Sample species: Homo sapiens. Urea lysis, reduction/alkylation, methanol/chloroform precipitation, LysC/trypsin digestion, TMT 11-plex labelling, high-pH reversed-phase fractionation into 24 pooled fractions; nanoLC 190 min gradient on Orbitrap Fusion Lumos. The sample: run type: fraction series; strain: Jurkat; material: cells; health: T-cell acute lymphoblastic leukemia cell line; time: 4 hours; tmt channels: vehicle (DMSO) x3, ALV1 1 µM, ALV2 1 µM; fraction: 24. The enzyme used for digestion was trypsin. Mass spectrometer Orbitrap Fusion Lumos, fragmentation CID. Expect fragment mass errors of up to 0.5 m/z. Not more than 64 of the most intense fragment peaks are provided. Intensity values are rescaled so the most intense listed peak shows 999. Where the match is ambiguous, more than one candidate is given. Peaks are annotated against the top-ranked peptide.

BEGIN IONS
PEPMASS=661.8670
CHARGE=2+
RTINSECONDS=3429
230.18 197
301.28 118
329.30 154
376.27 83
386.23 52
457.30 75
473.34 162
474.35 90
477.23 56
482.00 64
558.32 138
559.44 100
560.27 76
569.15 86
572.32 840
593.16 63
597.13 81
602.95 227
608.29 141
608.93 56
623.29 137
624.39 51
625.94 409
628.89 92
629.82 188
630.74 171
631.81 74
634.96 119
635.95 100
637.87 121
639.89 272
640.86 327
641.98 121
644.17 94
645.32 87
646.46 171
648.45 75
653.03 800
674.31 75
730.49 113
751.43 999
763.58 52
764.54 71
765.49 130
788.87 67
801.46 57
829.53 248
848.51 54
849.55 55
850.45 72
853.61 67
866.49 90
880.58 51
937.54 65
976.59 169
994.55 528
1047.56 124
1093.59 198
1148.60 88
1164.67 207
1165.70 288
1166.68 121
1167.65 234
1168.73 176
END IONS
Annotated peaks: y7 751.43; y7(2+) 376.27; y8 866.49; y9 937.54; y10 994.55; b1 329.30; b2 386.23; b3 457.30; b4 572.32; b6 730.49; b7 829.53; b8 976.59; b9 1047.56; b10 1148.60; y4-NH3 477.23; y8-H2O 848.51; y8-NH3 849.55; a1 301.28; a7 801.46; parent-H2O(2+) 653.03
Suggested sequence: (+229.16)-VGADGTVFATR
Posterior probability: 0.99
Mods: a TMT 6/10/11-plex tag on the N-terminus; Calculated mass: 1321.7193 Da; Intensity explained: 45%; Cleavages seen: 9 of 10; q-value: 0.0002; Protein: Cadherin-4 (CDH4, P55283); Organism: Homo sapiens; Neutral mass: 1321.719 Da